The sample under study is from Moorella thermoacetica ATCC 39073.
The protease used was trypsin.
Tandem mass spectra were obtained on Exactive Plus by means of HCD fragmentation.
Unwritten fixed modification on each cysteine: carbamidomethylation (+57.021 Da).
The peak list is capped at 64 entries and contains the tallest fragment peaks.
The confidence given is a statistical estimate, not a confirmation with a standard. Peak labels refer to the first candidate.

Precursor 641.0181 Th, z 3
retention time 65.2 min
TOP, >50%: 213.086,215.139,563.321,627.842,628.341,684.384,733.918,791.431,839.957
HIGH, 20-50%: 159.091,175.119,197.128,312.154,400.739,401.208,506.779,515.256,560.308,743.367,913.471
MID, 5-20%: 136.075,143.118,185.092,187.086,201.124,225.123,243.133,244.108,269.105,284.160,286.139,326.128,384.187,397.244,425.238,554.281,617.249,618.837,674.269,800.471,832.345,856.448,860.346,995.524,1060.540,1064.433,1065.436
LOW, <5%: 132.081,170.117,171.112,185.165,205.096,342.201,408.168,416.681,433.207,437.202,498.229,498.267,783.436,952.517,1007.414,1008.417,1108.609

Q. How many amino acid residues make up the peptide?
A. A total of 16 residues.

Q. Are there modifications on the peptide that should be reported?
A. None to report.

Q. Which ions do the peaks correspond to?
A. 175.119 [y1 +R]; 800.471 [y6]; 400.739 [y6 2+]; 506.779 [y8 2+ +PD]; 563.321 [y9 2+ +I]; 627.842 [y10 2+ +E]; 684.384 [y11 2+ +I]; 733.918 [y12 2+ +V]; 791.431 [y13 2+ +D]; 839.957 [y14 2+ +P]; 560.308 [y14 3+]; 243.133 [b2 +EL]; 554.281 [b5 +PDV]; 995.524 [y8-NH3]; 498.267 [y8-NH3 2+]; 1108.609 [y9-NH3]; 618.837 [y10-H2O 2+]; 225.123 [b2-H2O]; 437.202 [b4-H2O]; 215.139 [a2]; 185.092 [PD-CO internal]; 213.086 [PD internal]; 312.154 [PDV internal]; 342.201 [VIE internal]; 425.238 [LPDV internal]

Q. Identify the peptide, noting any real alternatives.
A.
1. ELPDVIEIPDRINLER (secure, 99%)
Likely co-fragmented peptide: MHGYQGWFGLDINPER, charge 3, m/z 640.63; its peaks: 269.105 [b2]; 326.128 [b3]; 515.256 [y4]; 617.249 [b5]; 628.341 [y5]; 674.269 [b6]; 743.367 [y6]; 856.448 [y7]; 860.346 [b7]; 913.471 [y8]; 1007.414 [b8]; 1060.540 [y9]; 1064.433 [b9]